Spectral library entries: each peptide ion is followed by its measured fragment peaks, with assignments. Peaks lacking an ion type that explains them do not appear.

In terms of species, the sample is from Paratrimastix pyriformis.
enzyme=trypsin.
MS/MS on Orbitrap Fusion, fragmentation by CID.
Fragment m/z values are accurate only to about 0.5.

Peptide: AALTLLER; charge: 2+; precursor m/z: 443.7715
(143.07 10) (b2)
(175.13 5) (y1)
(256.24 16) (b3)
(304.26 17) (y2)
(329.23 3) (a4)
(339.28 6) (b4-H2O)
(357.24 18) (b4)
(358.05 2) (b4 13C)
(372.83 47) (y6++)
(408.26 3) (y7++)
(417.27 46) (y3)
(418.31 3) (y3 13C)
(434.79 100) (p-H2O++)
(452.28 12) (b5-H2O)
(470.30 19) (b5)
(530.31 31) (y4)
(531.28 2) (y4 13C)
(565.32 3) (b6-H2O)
(583.36 13) (b6)
(584.36 1) (b6 13C)
(631.35 56) (y5)
(632.38 2) (y5 13C)
(712.36 4) (b7)
(744.36 46) (y6)
Certainty: firm, 99%

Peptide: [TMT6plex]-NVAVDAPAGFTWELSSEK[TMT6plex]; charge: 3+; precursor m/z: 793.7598
(316.17 5) (a1)
(344.22 3) (b1)
(376.30 85) (y1)
(377.39 6) (y1 13C)
(443.23 11) (b2)
(487.40 8) (y2-H2O)
(505.33 76) (y2)
(506.34 8) (y2 13C)
(514.32 17) (b3)
(586.26 9) (b10++)
(592.33 64) (y3)
(593.30 7) (y3 13C)
(613.49 31) (b4)
(627.92 13) (b11-H2O++)
(636.84 19) (b11++)
(661.29 15) (y4-H2O)
(679.32 64) (y4)
(680.39 8) (y4 13C)
(720.95 48) (b12-H2O++)
(728.42 35) (b5)
(729.81 10) (b12++)
(774.45 10) (y5-H2O)
(799.58 80) (b6)
(842.22 9) (b14-H2O++)
(851.08 100) (b14++)
(885.63 20) (b15-H2O++)
(894.51 78) (b15++)
(921.53 19) (y6)
(929.17 37) (b16-H2O++)
(967.58 13) (b8)
(968.71 3) (b8 13C)
(993.47 25) (b17-H2O++)
(1002.79 22) (b17++)
(1024.64 9) (b9)
(1107.76 10) (y7)
(1171.70 40) (b10)
(1172.73 9) (b10 13C)
(1208.73 3) (y8)
(1458.75 4) (b12)
Certainty: firm, 99%